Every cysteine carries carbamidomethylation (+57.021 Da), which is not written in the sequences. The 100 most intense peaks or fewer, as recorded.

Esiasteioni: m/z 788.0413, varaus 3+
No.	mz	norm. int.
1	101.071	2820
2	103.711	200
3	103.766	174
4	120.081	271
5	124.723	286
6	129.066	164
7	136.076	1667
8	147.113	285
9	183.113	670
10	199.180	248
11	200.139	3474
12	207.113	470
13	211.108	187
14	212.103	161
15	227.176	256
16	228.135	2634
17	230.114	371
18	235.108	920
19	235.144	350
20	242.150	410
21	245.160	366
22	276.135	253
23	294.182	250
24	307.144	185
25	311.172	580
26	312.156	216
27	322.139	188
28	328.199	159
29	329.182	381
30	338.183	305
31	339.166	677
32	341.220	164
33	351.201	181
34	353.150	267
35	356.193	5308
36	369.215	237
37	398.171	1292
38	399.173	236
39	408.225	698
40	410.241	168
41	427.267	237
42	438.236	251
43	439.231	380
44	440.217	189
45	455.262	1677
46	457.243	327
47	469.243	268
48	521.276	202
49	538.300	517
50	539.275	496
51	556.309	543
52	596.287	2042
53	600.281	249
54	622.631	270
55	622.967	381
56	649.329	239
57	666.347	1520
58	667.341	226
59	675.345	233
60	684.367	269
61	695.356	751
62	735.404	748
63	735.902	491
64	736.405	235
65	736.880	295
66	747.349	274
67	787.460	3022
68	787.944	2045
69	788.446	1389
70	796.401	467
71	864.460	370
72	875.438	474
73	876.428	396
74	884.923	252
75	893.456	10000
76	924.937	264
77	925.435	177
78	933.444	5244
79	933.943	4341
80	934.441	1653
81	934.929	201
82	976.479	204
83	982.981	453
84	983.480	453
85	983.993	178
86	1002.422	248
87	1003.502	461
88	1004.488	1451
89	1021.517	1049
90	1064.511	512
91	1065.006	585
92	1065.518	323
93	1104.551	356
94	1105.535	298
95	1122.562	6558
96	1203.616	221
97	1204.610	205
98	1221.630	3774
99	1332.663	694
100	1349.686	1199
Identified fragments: 864.460 (y8), 596.287 (y11^2+ +PDD), 884.923 (y16^2+), 933.444 (y17^2+ +P), 982.981 (y18^2+ +V), 1064.511 (y19^2+ +Y), 235.108 (b2 +YA), 398.171 (b3 +Y), 455.262 (y4-NH3), 228.135 (y4-NH3^2+), 556.309 (y5-NH3), 924.937 (y17-NH3^2+), 747.349 (b7-H2O), 207.113 (a2), 120.081 (imm F), 136.076 (imm Y), 399.173 (b3 isotope), 925.435 (y17-NH3^2+ isotope), 933.943 (y17^2+ isotope), 934.441 (y17^2+ 2nd isotope), 983.480 (y18^2+ isotope), 1065.006 (y19^2+ isotope)
Putative IDs:
  YAYVPGNSYRPDDGSFTLPSR: fairly confident, 90%
Modified residues: none | Molecular formula: C106H152N28O34 | Calculated mass: 2361.1026 Da | Precursor error: -0.2 ppm | Bonds covered: 6 of 20 | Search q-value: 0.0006 | Order taken from the database: Y1-A2, G6-R10, P11-D13, G14-R21

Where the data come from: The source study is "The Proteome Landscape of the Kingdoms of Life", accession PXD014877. Cleavage enzyme: trypsin. Instrument = Q Exactive; fragmentation = HCD.